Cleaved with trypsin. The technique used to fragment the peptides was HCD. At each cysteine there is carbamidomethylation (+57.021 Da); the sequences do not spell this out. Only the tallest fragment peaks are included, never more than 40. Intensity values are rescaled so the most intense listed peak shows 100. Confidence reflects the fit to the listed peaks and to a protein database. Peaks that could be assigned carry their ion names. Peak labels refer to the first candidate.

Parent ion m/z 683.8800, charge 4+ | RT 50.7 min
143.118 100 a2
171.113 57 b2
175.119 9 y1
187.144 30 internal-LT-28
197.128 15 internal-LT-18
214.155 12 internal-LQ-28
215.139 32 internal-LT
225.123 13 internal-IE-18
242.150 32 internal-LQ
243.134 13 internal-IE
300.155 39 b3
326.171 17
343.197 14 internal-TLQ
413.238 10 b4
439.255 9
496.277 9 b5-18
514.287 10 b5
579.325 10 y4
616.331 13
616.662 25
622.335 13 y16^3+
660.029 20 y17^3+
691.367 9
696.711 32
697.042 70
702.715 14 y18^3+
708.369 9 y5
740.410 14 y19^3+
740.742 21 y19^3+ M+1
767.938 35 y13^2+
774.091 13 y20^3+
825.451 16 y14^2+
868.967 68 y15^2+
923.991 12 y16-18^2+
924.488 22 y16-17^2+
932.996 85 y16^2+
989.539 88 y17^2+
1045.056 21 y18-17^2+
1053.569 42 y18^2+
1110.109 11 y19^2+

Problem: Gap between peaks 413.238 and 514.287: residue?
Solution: The distance between the peaks is 101.049, which fits the residue mass of threonine (T), 101.048.

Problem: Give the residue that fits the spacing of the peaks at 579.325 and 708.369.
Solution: The gap comes to 129.044. The residue that fits is glutamate (E), residue mass 129.043.

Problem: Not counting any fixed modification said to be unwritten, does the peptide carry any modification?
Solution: Nope.

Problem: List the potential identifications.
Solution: GIELTLQIQSDTGVRATLKEFKER
Assignment confidence: very strong
Close rivals: -

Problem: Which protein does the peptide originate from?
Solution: Serine hydroxymethyltransferase, cytosolic (SHMT1, P34896), residues 428 to 451.

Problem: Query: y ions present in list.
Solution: y1, y4, y5, y13, y14, y15, y16, y17, y18, y19 and y20.